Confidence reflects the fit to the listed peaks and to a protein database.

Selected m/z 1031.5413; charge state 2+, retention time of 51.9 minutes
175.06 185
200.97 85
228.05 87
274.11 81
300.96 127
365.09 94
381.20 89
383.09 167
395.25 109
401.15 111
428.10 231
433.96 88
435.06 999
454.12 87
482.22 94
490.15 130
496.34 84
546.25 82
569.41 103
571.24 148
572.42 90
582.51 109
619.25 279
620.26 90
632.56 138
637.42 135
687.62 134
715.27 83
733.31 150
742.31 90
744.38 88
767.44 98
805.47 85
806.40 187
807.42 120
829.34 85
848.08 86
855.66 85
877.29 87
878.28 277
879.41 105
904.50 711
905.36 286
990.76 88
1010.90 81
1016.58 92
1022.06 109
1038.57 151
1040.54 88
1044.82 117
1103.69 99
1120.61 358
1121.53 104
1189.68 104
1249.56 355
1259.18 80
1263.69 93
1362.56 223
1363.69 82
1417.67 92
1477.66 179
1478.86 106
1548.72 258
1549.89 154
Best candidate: ISLSIADLESEPGLFISDR
Probability: 99%
Elemental formula: C91H148N22O32
Monoisotopic mass: 2061.0630 Da
Intensity explained: 42%
Cleavages seen: 12 of 18
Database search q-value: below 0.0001
Order not shown by the fragments: I1-S2, L3-S4, S10-E11, G13-L14, I16-D18
Assignments:
175.06 185 y1
200.97 85 b2
228.05 87 unassigned
274.11 81 unassigned
300.96 127 unassigned
365.09 94 unassigned
381.20 89 unassigned
383.09 167 unassigned
395.25 109 unassigned
401.15 111 b4
428.10 231 unassigned
433.96 88 unassigned
435.06 999 unassigned
454.12 87 unassigned
482.22 94 unassigned
490.15 130 y4
496.34 84 b5-H2O
546.25 82 unassigned
569.41 103 unassigned
571.24 148 unassigned
572.42 90 unassigned
582.51 109 unassigned
619.25 279 y5-H2O
620.26 90 unassigned
632.56 138 unassigned
637.42 135 y5
687.62 134 unassigned
715.27 83 unassigned
733.31 150 y6-NH3
742.31 90 unassigned
744.38 88 unassigned
767.44 98 unassigned
805.47 85 unassigned
806.40 187 unassigned
807.42 120 y7
829.34 85 unassigned
848.08 86 unassigned
855.66 85 unassigned
877.29 87 unassigned
878.28 277 unassigned
879.41 105 unassigned
904.50 711 y8
905.36 286 y8 M+1
990.76 88 unassigned
1010.90 81 unassigned
1016.58 92 unassigned
1022.06 109 unassigned
1038.57 151 unassigned
1040.54 88 unassigned
1044.82 117 unassigned
1103.69 99 unassigned
1120.61 358 y10
1121.53 104 y10 M+1
1189.68 104 unassigned
1249.56 355 y11
1259.18 80 unassigned
1263.69 93 unassigned
1362.56 223 y12
1363.69 82 y12 M+1
1417.67 92 unassigned
1477.66 179 y13
1478.86 106 y13 M+1
1548.72 258 y14
1549.89 154 y14 M+1

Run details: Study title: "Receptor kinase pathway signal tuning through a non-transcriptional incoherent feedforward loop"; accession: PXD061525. Species sampled: Arabidopsis thaliana. Conditions of this sample: treatment: CLE45 peptide; material: roots; dose: 20 nM; time: 3 h treatment; extract: anti-GFP immunoprecipitate, gel lane 15-250 kDa. Protein cleavage by trypsin. Instrument used: Orbitrap Fusion. Fragments were measured at unit resolution, so match them within 0.5 m/z.